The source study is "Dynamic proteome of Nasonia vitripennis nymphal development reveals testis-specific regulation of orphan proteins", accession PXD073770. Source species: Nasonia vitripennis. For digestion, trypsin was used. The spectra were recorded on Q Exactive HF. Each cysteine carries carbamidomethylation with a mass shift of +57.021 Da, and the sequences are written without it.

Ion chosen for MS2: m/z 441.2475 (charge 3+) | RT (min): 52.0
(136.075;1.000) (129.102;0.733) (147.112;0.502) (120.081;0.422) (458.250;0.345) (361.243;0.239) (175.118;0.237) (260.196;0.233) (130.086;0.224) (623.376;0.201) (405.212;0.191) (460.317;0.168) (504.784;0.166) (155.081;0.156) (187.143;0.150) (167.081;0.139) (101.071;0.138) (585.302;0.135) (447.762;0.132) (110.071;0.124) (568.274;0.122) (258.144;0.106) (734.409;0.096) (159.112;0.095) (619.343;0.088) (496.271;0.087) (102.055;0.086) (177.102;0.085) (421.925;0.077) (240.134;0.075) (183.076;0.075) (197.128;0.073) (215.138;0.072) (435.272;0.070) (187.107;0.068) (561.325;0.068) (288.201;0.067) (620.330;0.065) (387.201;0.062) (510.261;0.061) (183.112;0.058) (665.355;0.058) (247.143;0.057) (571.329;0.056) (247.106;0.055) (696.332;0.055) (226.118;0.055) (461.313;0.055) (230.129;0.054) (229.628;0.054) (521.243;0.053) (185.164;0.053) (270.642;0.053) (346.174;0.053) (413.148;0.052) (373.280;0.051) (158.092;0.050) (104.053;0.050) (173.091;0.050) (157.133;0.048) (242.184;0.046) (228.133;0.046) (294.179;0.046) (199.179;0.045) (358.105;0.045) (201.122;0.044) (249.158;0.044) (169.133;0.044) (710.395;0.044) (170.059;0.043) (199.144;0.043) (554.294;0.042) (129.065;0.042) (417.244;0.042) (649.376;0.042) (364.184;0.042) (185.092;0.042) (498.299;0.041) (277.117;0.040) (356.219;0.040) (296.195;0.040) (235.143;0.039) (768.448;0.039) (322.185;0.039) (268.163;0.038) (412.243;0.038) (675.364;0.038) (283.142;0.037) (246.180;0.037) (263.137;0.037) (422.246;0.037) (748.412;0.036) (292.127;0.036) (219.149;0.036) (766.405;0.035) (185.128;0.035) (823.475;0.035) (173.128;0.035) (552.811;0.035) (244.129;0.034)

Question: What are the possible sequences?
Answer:
1) EALNAIRPYFK (secure)

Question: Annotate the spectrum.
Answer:
- 147.112: y1
- 294.179: y2
- 554.294: y4
- 710.395: y5
- 823.475: y6
- 412.243: y6²⁺
- 447.762: y7²⁺
- 504.784: y8²⁺
- 561.325: y9²⁺
- 129.102: y1-H2O
- 130.086: y1-NH3
- 496.271: y8-NH3²⁺
- 552.811: y9-NH3²⁺
- 183.076: b2-H2O
- 102.055: a1
- 173.091: a2
- 120.081: F immonium
- 136.075: Y immonium

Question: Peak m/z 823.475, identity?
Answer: The signal at m/z 823.475 corresponds to y6, namely the last 6 residues (IRPYFK), charge 1+.

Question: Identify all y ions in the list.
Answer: y1, y2, y4, y5, y6, y7, y8 and y9.

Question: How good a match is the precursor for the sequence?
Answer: The m/z should be 441.2470 in theory, so the error is +1.2 ppm.